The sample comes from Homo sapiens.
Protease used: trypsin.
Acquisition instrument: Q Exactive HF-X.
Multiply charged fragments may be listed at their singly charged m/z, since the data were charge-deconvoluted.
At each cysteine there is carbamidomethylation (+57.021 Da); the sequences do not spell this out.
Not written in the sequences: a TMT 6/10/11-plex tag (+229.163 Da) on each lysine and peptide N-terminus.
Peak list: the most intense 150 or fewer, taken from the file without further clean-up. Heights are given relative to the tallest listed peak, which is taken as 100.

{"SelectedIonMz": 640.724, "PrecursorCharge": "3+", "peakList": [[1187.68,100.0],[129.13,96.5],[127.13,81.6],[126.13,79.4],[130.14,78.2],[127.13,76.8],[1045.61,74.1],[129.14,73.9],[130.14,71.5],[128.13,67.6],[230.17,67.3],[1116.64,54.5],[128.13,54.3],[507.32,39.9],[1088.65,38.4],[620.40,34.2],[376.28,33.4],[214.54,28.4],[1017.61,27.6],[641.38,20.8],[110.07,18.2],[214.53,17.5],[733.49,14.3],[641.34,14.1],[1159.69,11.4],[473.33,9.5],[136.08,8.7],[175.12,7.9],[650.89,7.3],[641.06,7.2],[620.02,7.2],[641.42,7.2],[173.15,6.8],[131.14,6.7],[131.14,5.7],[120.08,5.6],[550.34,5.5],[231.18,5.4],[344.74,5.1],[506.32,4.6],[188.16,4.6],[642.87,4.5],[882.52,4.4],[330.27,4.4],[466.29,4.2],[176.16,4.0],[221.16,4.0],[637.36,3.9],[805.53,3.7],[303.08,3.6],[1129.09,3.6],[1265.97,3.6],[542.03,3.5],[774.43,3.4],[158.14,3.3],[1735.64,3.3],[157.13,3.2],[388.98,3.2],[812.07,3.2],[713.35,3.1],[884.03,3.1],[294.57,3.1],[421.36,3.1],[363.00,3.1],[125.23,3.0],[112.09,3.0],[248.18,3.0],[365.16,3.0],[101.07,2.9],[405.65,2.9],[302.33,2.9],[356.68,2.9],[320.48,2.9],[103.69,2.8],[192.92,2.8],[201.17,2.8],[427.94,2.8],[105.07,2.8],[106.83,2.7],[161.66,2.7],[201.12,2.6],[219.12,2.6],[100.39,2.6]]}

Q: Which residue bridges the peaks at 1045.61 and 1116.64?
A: Peak-to-peak difference 71.03; matches alanine (A), residue mass 71.04.

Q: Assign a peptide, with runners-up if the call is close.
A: KETNNAAIIMK
Chance of being right: 99%
Alternative assignments: -

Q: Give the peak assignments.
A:
* 1187.68 = b7
* 129.13 = tag reporter
* 127.13 = tag reporter
* 126.13 = tag reporter
* 130.14 = tag reporter
* 127.13 = tag reporter
* 1045.61 = b5
* 129.14 = tag reporter
* 130.14 = tag reporter
* 128.13 = tag reporter
* 230.17 = tag ion
* 1116.64 = b6
* 128.13 = tag reporter
* 507.32 = y2
* 1088.65 = a6
* 620.40 = y3
* 376.28 = y1
* 1017.61 = a5
* 733.49 = y4
* 1159.69 = a7
* 650.89 = b8++
* 131.14 = tag reporter
* 131.14 = tag reporter
* 231.18 = tag ion 13C
* 466.29 = b4++

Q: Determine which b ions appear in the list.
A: b4, b5, b6, b7 and b8.

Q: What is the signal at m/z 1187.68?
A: m/z 1187.68 corresponds to b7, i.e. the first 7 residues (KETNNAA), charge 1+.

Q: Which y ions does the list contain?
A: y1, y2, y3 and y4.

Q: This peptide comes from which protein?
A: Glia maturation factor beta (GMFB, P60983), residues 25 to 35.